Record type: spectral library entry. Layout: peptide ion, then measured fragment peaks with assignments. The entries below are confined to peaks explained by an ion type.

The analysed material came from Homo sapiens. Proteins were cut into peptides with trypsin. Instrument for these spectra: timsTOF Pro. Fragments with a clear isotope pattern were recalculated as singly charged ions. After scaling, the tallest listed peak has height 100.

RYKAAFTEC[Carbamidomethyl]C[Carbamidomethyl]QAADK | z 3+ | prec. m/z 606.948
262.140	1	y2
333.174	2	y3
404.214	2	y4
448.267	1	b3
519.303	3	b4
532.273	3	y5
562.344	1	a5
590.341	5	b5
692.304	6	y6
709.412	5	a6
737.412	5	b6
820.445	4	b7-H2O
838.456	2	b7
852.335	13	y7
939.508	2	a8
949.488	2	b8-H2O
963.366	1	y8-H2O
967.500	4	b8
981.377	8	y8
1082.429	4	y9
1099.536	1	a9
1127.534	3	b9
1415.630	1	b11
1557.701	1	b13
1672.728	3	b14
1818.830	100	parent
Match confidence: almost certain